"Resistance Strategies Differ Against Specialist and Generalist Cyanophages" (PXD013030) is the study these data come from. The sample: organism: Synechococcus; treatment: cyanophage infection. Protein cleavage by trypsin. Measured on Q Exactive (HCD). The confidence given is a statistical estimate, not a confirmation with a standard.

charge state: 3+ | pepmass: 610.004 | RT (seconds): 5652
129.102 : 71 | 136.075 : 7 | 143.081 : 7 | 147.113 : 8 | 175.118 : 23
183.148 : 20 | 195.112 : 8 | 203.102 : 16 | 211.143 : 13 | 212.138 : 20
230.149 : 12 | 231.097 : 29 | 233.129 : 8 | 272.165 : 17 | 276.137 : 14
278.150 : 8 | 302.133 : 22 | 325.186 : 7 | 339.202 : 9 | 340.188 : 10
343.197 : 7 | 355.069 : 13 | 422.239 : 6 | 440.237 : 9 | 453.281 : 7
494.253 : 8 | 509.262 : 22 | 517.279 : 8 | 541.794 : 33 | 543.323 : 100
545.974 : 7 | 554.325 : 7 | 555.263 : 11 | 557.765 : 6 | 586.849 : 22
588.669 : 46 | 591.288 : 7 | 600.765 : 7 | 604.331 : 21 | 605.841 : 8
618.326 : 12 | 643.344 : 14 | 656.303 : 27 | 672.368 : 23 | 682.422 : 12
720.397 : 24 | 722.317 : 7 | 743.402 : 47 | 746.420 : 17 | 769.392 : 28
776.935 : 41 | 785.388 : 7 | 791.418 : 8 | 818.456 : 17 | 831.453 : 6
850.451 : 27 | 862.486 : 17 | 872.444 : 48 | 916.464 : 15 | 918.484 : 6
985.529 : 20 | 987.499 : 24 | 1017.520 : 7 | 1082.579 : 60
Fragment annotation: [(175.118, "y1+"), (183.148, "internal PL-CO"), (195.112, "b3++"), (211.143, "internal PL"), (212.138, "b2-CH4SO+"), (230.149, "internal TK"), (272.165, "y5++"), (276.137, "b2+"), (340.188, "internal PLE"), (343.197, "internal IGAT"), (422.239, "b8++"), (453.281, "b5-CH4SO+"), (517.279, "b5+"), (541.794, "y10++"), (543.323, "y5+"), (554.325, "b6-CH4SO+"), (588.669, "prec-CH4SO+++"), (604.331, "prec-NH3+++"), (605.841, "y11++"), (618.326, "b6+"), (643.344, "b12++"), (672.368, "y6+"), (682.422, "b7-CH4SO+"), (720.397, "y14++"), (743.402, "y7+"), (746.420, "b7+"), (776.935, "y15++"), (818.456, "y16-CH4SO++"), (850.451, "y16++"), (872.444, "y8+"), (985.529, "y9+"), (1082.579, "y10+")]
Call: KM[Oxidation]IGATKPLEAEPGTIR
How sure: very strong
PTMs: oxidation on M2
Molecular formula: C79H138N22O25S
Calculated monoisotopic mass: 1826.9924 Da
Explained intensity: 62%
Bond coverage: 12 of 16
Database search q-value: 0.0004
Measured neutral mass: 1826.990 Da
Order not fixed by the main ion series: G4-A5, P13-I16